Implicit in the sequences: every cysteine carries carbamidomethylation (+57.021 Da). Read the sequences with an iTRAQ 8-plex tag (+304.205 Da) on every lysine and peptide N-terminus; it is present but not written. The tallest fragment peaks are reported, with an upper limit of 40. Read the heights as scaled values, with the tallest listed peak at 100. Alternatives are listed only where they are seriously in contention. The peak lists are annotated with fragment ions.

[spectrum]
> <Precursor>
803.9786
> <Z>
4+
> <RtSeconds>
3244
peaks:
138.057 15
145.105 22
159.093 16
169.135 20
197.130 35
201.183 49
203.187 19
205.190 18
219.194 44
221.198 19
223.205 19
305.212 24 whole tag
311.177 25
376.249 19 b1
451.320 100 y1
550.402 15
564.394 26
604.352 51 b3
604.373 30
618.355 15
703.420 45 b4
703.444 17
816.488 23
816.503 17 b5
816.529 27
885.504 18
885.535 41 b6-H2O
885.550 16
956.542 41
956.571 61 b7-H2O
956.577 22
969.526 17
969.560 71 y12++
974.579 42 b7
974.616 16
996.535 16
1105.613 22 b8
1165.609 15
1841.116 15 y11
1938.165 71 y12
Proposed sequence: ALDVLSAMAVPVELSDKDSLVK [fairly confident, 90%]
Modifications: only the fixed ones
Elemental formula: C122[13C]21H246N33[15N]3O43S
Explained intensity: 48%
Cleavages seen: 9 of 21
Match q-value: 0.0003
Order not shown by the fragments: L2-D3, S6-A7, A9-V10, V12-V21

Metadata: The sample was sourced from Arachis hypogaea. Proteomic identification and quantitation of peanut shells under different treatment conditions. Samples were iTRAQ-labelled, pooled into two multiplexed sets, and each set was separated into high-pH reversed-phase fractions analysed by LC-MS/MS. Conditions of this sample: run type: fraction series; material: shell; extract: high-pH reversed-phase peptide fraction; itraq channels: mixed treatment conditions. Enzymatic digestion was performed using trypsin. Spectra were acquired on TripleTOF 5600.